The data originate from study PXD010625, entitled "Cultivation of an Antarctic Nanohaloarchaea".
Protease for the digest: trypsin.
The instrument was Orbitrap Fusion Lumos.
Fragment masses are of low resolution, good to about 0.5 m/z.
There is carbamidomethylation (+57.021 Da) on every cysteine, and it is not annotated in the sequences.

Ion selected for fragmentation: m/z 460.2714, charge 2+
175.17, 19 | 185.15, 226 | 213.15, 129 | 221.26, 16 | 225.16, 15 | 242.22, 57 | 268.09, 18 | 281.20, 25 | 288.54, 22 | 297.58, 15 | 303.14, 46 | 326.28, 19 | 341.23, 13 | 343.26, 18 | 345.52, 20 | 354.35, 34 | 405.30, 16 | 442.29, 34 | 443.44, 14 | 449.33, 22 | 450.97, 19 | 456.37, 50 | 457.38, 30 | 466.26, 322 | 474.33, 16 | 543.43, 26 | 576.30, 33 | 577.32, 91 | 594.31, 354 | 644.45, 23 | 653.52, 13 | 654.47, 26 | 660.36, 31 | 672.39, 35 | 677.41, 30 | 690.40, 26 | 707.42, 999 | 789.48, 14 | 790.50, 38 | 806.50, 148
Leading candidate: LVLQYAGR
Certainty: 99%
Modifications: none; Elemental formula: C42H70N12O11; Monoisotopic mass: 918.5287 Da; Precursor error: -0.5 ppm; Matched intensity: 79%; Bonds covered: 6 of 7; Precursor neutral mass: 918.528 Da; Order not shown by the fragments: A6-G7
Fragment matches: y1 at 175.17, a2 at 185.15, b2 at 213.15, y3 at 303.14, y6++ at 354.35, y4 at 466.26, y5-H2O at 576.30, y5-NH3 at 577.32, y5 at 594.31, a6 at 660.36, y6-NH3 at 690.40, y6 at 707.42, y7 at 806.50